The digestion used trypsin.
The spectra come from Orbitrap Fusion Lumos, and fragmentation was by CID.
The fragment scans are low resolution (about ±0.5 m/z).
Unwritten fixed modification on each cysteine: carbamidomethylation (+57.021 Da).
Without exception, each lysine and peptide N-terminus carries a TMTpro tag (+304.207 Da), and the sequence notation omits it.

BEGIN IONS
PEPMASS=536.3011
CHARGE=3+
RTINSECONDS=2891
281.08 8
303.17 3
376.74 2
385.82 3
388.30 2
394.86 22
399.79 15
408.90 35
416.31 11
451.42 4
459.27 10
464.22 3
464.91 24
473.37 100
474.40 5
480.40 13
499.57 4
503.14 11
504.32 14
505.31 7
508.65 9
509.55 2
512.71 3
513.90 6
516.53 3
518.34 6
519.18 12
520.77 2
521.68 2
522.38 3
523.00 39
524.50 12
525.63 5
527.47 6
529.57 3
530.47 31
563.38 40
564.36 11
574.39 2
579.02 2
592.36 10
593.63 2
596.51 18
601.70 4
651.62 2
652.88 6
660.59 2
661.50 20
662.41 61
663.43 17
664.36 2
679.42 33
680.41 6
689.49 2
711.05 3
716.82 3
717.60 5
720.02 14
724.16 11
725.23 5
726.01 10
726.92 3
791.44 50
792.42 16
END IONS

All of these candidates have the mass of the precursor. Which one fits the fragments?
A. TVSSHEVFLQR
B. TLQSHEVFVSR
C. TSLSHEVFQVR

A - TVSSHEVFLQR. Count of matched b and y ions: 17 for A, 5 for B and 4 for C.

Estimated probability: 99%
Ions assigned: b(6)²⁺ = 473.37, y(5) = 662.41, y(6) = 791.44, y(4) = 563.38, b(7)²⁺ = 523.00, b(5)²⁺ = 408.90, b(4) = 679.42, parent-H2O³⁺ = 530.47, y(7)²⁺ = 464.91, b(8)²⁺ = 596.51, y(5) 13C = 663.43, y(6) 13C = 792.42, b(5)-H2O²⁺ = 399.79, y(3) = 416.31, b(3) = 592.36, y(8)²⁺ = 508.65, b(4) 13C = 680.41, b(9)²⁺ = 652.88, y(2) = 303.17, b(3)-H2O = 574.39